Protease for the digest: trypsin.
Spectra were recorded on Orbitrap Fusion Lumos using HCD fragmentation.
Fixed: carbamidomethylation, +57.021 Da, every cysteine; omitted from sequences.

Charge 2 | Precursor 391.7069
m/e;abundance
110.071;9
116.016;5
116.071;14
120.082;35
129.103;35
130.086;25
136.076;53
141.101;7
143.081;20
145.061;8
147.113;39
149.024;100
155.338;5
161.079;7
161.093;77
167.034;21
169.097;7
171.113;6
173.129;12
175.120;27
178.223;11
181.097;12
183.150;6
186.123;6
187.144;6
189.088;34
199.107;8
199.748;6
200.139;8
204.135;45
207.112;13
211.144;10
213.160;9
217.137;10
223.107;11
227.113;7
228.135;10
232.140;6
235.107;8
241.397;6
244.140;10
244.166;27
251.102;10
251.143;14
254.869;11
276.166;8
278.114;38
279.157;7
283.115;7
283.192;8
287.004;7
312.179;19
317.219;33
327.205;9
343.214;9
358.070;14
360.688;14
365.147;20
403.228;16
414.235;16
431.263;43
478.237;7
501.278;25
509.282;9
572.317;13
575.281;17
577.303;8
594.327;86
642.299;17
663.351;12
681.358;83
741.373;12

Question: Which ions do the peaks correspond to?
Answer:
- 147.113: y1 +K
- 204.135: y2 +G
- 317.219: y3 +L
- 431.263: y4 +N
- 594.327: y5 +Y
- 681.358: y6 +S
- 189.088: b2 +TS
- 129.103: y1-H2O
- 130.086: y1-NH3
- 186.123: y2-H2O
- 414.235: y4-NH3
- 577.303: y5-NH3
- 663.351: y6-H2O
- 161.093: a2
- 171.113: internal LG
- 200.139: internal NL-CO
- 223.107: internal SY-CO
- 228.135: internal NL
- 251.102: internal SY
- 278.114: internal YN
- 365.147: internal SYN
- 136.076: Imm-Y

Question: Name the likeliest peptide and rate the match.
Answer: TSYNLGK
Confidence: 0.99

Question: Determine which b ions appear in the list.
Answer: b2.